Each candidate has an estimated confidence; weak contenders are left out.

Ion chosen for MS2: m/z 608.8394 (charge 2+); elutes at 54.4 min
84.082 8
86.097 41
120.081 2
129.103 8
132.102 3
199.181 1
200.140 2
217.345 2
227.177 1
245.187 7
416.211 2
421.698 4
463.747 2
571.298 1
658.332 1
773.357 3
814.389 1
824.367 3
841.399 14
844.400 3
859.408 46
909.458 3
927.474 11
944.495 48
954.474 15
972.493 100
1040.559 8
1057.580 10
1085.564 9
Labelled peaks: y1 132.102; y2 245.187; b2 200.140; b5 571.298; b6 658.332; b8 859.408; b9 972.493; y2-H2O 227.177; b8-H2O 841.399; b8-NH3++ 421.698; b9-H2O 954.474; a9 944.495; imm(K-NH3) 84.082; imm(L/I) 86.097; imm(F) 120.081
Top hit: KAFSHSSNLIL
ID confidence: high
Alternatives: nothing close
Mods: none
Formula: C55H89N15O16
Error: +2.5 ppm
Matched intensity: 81%
Bond coverage: 6 of 10
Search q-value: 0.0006
Protein: Zinc finger protein with KRAB and SCAN domains 1 (ZKSCAN1, P17029)
Location: 440-450
Observed mass: 1215.664 Da
Order taken from the database: K1-A2, F3-H5, S7-N8

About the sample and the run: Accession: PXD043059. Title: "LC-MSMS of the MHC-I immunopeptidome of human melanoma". Source organism: Homo sapiens. Sample details: extract: MHC class I immunoprecipitated peptides. Enzyme field: none; sample not digested. Spectra were acquired on orbitrap.